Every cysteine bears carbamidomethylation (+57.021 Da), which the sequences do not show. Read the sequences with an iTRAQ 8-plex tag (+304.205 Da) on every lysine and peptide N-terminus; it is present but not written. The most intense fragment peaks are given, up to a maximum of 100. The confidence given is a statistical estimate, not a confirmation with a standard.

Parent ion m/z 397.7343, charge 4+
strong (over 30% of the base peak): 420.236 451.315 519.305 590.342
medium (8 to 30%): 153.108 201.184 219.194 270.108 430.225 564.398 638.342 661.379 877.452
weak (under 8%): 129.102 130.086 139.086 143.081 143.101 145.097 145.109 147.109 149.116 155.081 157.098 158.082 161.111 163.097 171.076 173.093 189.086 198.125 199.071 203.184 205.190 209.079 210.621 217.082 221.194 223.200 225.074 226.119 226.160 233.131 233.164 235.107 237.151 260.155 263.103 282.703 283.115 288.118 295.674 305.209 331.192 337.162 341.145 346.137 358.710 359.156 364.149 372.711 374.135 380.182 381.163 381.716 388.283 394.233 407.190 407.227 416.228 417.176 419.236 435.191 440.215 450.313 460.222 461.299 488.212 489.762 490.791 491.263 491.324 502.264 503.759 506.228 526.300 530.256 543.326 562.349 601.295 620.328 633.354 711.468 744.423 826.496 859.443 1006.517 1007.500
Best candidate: DVAATDFIK, 0.99
Formula: C58[13C]14H118N16[15N]2O21; Theoretical neutral mass: 1586.9129 Da; Precursor mass error: -3.0 ppm; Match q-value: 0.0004; Protein: 40S ribosomal protein S19 (PTTT1_LOCUS40327, A0A8J9X714); Residues: 12-20; Taxon: Phaeodactylum tricornutum; Observed mass: 1586.908 Da; Stretches of unproven order: none
Peaks accounted for: 451.315 [y1]; 226.160 [y1 2+]; 564.398 [y2]; 282.703 [y2 2+]; 711.468 [y3]; 826.496 [y4]; 420.236 [b1]; 519.305 [b2]; 590.342 [b3]; 661.379 [b4]; 877.452 [b6]; 490.791 [y6-H2O 2+]; 526.300 [y7-H2O 2+]; 859.443 [b6-H2O]; 1006.517 [b7-H2O]; 562.349 [a3]; 143.081 [internal AA]; 145.097 [internal AT-CO]; 155.081 [internal AT-H2O]; 173.093 [internal AT]; 189.086 [internal TD-CO]; 199.071 [internal TD-H2O]; 217.082 [internal TD]; 235.107 [internal DF-CO]; 263.103 [internal DF]; 270.108 [internal ATD-H2O]; 288.118 [internal ATD]; 346.137 [internal TDF-H2O]; 359.156 [internal AATD]; 364.149 [internal TDF]; 305.209 [intact tag]

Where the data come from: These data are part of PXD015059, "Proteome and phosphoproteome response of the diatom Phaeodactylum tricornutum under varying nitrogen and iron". organism=Phaeodactylum tricornutum. Conditions of this sample: material: cells. Digestion enzyme: trypsin. Source instrument: LTQ Orbitrap Velos.